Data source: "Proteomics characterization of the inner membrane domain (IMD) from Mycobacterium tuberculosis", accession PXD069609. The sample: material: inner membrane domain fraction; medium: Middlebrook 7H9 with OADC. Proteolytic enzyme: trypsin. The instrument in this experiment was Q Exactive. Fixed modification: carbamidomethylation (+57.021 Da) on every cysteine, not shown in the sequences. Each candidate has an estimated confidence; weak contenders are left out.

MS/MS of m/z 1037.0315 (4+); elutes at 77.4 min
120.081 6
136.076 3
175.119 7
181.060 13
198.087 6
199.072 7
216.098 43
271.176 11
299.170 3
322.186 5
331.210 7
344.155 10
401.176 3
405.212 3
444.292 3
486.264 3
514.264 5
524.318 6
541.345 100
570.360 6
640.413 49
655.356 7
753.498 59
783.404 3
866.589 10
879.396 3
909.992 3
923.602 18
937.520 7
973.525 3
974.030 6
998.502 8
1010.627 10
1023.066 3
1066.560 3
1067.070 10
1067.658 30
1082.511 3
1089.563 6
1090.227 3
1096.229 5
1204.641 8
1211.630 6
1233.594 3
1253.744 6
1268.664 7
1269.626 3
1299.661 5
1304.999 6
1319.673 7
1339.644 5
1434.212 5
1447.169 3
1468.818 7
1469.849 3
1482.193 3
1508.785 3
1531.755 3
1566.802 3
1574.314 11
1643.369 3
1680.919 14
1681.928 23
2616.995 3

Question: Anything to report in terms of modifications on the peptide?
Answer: None to report.

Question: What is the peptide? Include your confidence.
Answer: SQQGLYAIHPALLDACFQSVGAHPDSQSVGSGLLVPLGVR
Probability: 99%

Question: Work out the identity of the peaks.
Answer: 120.081: imm F; 136.076: imm Y; 175.119: y1; 198.087: b2-H2O; 199.072: b2-NH3; 216.098: b2; 271.176: y5 2+; 299.170: int QGL; 322.186: int AIH; 331.210: y3; 344.155: b3; 401.176: b4; 405.212: int GLYA; 444.292: y4; 486.264: a5; 514.264: b5; 524.318: y5-NH3; 541.345: y5; 640.413: y6; 753.498: y7; 866.589: y8; 923.602: y9; 973.525: y20 2+; 974.030: y20 2+ M+1; 998.502: b9; 1010.627: y10; 1023.066: y21 2+; 1067.658: y11; 1253.744: y13; 1319.673: y26 2+; 1574.314: y31 2+; 1680.919: y17; 1681.928: y17 M+1

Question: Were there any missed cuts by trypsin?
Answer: Count: 0.

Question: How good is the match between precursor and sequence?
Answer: The expected m/z is 1037.0364, making the error -4.7 ppm.

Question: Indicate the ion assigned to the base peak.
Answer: m/z 541.345 is due to y5, that is, the last 5 residues (PLGVR), charge 1+.

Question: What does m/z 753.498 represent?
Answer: The annotation at m/z 753.498 is y7, which stands for the last 7 residues (LVPLGVR), charge 1+.